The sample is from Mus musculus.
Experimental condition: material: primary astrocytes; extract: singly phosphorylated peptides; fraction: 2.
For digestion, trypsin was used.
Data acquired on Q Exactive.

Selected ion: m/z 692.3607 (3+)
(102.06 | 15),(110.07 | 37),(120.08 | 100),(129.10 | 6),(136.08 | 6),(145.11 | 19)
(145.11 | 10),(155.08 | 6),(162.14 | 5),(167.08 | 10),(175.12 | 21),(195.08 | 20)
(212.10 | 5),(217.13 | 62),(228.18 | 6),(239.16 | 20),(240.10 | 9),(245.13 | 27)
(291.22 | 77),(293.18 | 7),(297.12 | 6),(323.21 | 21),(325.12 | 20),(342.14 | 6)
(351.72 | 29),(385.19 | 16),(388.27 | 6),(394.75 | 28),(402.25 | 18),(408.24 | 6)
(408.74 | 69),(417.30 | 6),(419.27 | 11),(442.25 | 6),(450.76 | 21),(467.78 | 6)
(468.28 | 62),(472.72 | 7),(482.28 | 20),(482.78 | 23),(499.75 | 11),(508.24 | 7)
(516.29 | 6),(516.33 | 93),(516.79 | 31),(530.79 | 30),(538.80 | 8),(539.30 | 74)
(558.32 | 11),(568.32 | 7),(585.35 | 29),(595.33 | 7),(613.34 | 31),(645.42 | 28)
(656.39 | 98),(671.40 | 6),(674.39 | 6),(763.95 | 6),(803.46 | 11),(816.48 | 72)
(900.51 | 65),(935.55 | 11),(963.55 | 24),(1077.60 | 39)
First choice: [iTRAQ4plex]-K[iTRAQ4plex]VEGNFNPFAS[Phospho]PQK[iTRAQ4plex] (secure)
PTMs: an iTRAQ 4-plex tag on the N-terminus, an iTRAQ 4-plex tag on K1, phosphorylation on S11 and an iTRAQ 4-plex tag on K14; Chemical formula: C83[13C]9H144N22[15N]3O27P; Protein match: Protein ILRUN (Ilrun, Q3TT38); Precursor neutral mass: 2074.060 Da; Residues the ladder does not order: V2-E3, P8-S11
Matched peaks: {"102.06": "imm(E)", "120.08": "imm(F)", "145.11": "whole tag", "212.10": "internal NP", "217.13": "internal PF-CO", "245.13": "internal PF", "291.22": "y1", "293.18": "y4-H3PO4^2", "323.21": "b3^2", "351.72": "b4^2", "402.25": "y2-NH3", "408.74": "b5^2", "417.30": "b1", "419.27": "y2", "450.76": "y7-H3PO4^2", "482.28": "b6^2", "482.78": "b6^2 M+1", "499.75": "y7^2", "516.33": "y3", "530.79": "b7-NH3^2", "539.30": "b7^2", "585.35": "y4-H3PO4", "645.42": "b3", "656.39": "y5-H3PO4", "803.46": "y6-H3PO4", "816.48": "b5", "900.51": "y7-H3PO4", "935.55": "a6", "963.55": "b6", "1077.60": "b7"}